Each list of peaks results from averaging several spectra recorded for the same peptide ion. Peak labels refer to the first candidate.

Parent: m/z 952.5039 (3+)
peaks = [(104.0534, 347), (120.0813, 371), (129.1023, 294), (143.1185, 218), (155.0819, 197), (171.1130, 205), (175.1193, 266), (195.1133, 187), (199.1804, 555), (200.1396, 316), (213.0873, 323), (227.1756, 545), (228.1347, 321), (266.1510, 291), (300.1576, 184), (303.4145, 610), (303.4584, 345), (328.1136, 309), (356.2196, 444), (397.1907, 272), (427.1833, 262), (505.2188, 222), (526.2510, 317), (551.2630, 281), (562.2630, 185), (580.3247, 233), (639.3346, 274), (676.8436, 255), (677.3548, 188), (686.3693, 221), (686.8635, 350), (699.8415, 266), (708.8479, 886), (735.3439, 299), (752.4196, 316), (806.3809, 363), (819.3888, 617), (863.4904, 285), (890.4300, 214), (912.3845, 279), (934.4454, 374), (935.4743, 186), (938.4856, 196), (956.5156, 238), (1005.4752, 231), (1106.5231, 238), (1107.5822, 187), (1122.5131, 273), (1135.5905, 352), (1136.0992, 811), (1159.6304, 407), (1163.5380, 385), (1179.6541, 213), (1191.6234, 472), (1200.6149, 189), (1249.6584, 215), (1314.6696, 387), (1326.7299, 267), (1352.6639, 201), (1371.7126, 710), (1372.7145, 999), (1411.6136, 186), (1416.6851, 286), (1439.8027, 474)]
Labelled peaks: y1 +R at 175.1193, y6 at 735.3439, y7 +A at 806.3809, y8 +Q at 934.4454, y9 +A at 1005.4752, y10 +T at 1106.5231, y11 +G at 1163.5380, y14 +PGV at 1416.6851, y14^2 at 708.8479, b2 +DP at 213.0873, b3 +D at 328.1136, b4 +V at 427.1833, b5 +V at 526.2510, b6 +L at 639.3346, b7 +L at 752.4196, b9 +AD at 938.4856, b11 +KL at 1179.6541, b12 +F at 1326.7299, b13 +L at 1439.8027, y14-CH4SO^2 at 676.8436, y14-H2O^2 at 699.8415, internal LAD at 300.1576, immonium M at 104.0534, immonium F at 120.0813, y14-CH4SO^2+i at 677.3548
Peptide matches: {"DPDVVLLADKLFLPGVGTAQAAM(ox)DQVR": 0.99}
Calculated monoisotopic mass: 2854.4899 Da
Explained intensity: 37%
Residues whose order the peaks leave open: D1-P2, A8-D9, K10-L11, P14-V16, A22-V26

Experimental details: The sample is from Escherichia coli. Precursors were fragmented using HCD.